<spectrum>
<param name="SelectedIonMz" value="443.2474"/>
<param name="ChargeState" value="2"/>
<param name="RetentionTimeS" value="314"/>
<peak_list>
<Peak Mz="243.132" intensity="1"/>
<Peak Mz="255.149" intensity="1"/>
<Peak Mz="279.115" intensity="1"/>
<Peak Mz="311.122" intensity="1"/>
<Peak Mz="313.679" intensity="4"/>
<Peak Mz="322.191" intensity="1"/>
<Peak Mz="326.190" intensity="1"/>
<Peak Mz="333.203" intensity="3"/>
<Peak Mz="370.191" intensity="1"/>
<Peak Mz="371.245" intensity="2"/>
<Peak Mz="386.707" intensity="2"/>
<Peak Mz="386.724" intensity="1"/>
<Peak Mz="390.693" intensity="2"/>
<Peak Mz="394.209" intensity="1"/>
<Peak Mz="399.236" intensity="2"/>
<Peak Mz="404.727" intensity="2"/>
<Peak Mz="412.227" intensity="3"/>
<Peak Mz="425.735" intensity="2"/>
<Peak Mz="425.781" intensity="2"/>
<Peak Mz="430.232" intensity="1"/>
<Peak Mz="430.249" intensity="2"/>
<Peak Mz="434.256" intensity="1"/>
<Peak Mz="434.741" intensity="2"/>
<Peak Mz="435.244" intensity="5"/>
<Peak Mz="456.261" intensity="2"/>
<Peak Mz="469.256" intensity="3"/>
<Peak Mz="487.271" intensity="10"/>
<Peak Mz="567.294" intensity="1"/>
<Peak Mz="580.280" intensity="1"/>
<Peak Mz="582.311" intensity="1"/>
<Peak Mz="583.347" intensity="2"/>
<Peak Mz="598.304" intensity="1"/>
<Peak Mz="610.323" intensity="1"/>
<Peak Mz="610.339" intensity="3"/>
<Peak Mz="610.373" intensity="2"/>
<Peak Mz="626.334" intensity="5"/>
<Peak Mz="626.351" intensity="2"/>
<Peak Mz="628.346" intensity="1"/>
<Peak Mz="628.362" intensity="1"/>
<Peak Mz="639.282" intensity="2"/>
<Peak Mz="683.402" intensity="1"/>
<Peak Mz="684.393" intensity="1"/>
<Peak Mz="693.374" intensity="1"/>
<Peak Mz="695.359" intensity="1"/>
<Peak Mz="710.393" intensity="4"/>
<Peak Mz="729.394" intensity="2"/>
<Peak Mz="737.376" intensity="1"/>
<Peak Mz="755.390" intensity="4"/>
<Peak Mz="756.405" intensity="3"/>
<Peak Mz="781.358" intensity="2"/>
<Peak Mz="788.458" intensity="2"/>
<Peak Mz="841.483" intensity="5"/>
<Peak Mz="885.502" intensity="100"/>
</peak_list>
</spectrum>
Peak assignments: 243.132: b2, 313.679: y6-17^2+, 322.191: y6^2+, 371.245: a3, 386.707: y7^2+, 399.236: b3, 412.227: y4-18, 430.249: y4, 434.741: parent-17^2+, 456.261: b4, 469.256: y5-18, 487.271: y5, 610.323: b6, 626.334: y6-17, 693.374: b7-18, 755.390: y7-17
Likeliest peptide: LERGPGTR - 0.99
Formula: C36H64N14O12 | Mass error: -2.9 ppm | Intensity explained: 22%

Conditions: The sample under study is from Arabidopsis thaliana. The digestion used trypsin. The instrument in this experiment was timsTOF Pro; ions were fragmented by CID.